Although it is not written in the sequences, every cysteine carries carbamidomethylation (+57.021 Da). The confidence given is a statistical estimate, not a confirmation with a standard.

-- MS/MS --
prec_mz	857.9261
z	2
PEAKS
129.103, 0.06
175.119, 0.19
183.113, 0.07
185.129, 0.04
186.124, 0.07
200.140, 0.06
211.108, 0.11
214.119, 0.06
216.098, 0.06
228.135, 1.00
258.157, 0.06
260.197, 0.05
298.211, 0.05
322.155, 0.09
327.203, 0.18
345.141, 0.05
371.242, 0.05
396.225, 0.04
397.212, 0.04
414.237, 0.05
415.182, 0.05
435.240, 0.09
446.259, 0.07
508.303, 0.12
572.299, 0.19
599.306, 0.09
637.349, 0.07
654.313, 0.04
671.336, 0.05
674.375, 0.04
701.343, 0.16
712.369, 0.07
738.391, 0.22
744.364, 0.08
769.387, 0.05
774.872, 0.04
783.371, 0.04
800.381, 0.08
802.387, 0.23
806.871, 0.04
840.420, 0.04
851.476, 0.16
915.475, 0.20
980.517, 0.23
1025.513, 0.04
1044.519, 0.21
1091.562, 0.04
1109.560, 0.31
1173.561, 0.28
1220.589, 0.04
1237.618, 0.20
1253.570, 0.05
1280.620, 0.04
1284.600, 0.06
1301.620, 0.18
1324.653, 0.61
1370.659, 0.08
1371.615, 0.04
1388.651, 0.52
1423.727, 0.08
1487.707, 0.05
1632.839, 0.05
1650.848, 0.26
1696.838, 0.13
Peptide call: LNVSQEELTEHLM[+15.9949]R
Certainty: 0.99
Other possibilities: nothing close
Chemical formula: C71H119N21O26S
Monoisotopic mass: 1713.8356 Da
Bond coverage: 12 of 13
Protein: Trigger factor (tig, A0ABY3ZBJ6)
Residues: 367-380
Neutral mass: 1713.838 Da
Order not shown by the fragments: L1-N2
Peak annotations: 228.135 b2; 1324.653 y11-64; 1388.651 y11; 1109.560 y9-64; 1173.561 y9; 802.387 y6; 980.517 y8-64; 738.391 y6-64; 1044.519 y8; 1237.618 y10-64; 915.475 y7; 175.119 y1; 572.299 y4; 327.203 b3; 1301.620 y10; 851.476 y7-64; 701.343 y5; 508.303 y4-64; 211.108 b2-17; 322.155 y2; 435.240 y3; 1423.727 y12-64; 744.364 y12^2; 800.381 b7; 712.369 y12-64^2; 186.124 NV-28 internal; 216.098 SQ internal; 1284.600 y10-17; 258.157 y2-64; 214.119 NV internal; 200.140 a2; 414.237 b4; 371.242 y3-64; 671.336 b6; 345.141 SQE internal; 1280.620 b11; 654.313 b6-17; 1371.615 y11-17; 396.225 b4-18; 397.212 b4-17

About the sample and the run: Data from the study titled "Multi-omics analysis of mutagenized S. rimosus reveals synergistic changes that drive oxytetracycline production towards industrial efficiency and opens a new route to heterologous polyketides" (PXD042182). The analysed material came from Streptomyces rimosus subsp. rimosus. Multi-omics comparison of wild-type Streptomyces rimosus with a classical-mutagenesis oxytetracycline hyperproducer, and a derivative in which the oxytetracycline cluster was deleted, grown in mannitol minimal medium. Label-free proteomes were taken during the oxytetracycline production phase (24 h) in biological triplicates. The runs here are MaxQuant peak-list partitions that each contain spectra from all samples. The sample: material: cells. Proteins were subjected to digestion with trypsin. Data were collected on Q Exactive HF. Fragments with a clear isotope pattern were recalculated as singly charged ions.